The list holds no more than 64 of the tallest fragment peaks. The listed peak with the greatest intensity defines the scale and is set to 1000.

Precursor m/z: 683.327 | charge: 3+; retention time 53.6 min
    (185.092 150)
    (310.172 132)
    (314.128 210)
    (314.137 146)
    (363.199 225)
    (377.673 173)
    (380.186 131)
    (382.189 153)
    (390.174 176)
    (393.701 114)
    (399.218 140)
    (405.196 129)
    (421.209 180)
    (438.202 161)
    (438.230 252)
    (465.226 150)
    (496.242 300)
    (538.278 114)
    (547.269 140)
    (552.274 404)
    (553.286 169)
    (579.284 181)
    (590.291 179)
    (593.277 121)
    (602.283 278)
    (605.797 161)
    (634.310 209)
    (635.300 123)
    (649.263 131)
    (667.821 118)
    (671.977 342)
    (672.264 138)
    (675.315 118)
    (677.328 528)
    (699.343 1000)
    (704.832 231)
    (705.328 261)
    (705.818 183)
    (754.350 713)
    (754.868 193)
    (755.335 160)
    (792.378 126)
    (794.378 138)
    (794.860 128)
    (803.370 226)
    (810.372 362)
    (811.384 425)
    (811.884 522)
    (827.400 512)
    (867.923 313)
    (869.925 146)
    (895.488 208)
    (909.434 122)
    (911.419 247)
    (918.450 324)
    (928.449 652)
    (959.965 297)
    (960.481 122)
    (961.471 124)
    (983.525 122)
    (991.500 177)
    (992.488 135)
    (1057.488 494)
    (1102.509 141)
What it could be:
- (+26)-EGTINVHDVETQFNQYK (prob. 0.45)
Ion assignments: 185.092 is a2, 310.172 is y2, 314.137 is b3, 380.186 is b7-H2O++, 390.174 is int QFN, 421.209 is y3-NH3, 438.202 is b8-NH3++, 438.230 is y3, 496.242 is b9++, 552.274 is y4, 602.283 is b11-H2O++, 675.315 is b12++, 677.328 is p-H2O+++, 699.343 is y5, 704.832 is y11++, 705.328 is y11++ 13C, 754.350 is y12++, 810.372 is y6-NH3, 811.384 is y13++, 811.884 is y13++ 13C, 827.400 is y6, 867.923 is y14++, 909.434 is y15-H2O++, 911.419 is y7-NH3, 918.450 is y15++, 928.449 is y7, 991.500 is b9, 1057.488 is y8, 1102.509 is b10-H2O

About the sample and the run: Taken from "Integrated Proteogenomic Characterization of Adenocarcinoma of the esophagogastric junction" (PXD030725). The sample analysed here came from Homo sapiens. Proteomic and phosphoproteomic profiling of esophagogastric junction adenocarcinoma tumors and paired normal adjacent tissues from patients. The design supports tumor versus normal adjacent tissue comparisons and comparison of proteomic subtypes among tumors. Recorded for this sample: material: esophagogastric junction tissue. Proteins were digested with trypsin. Spectra were acquired on autoflex.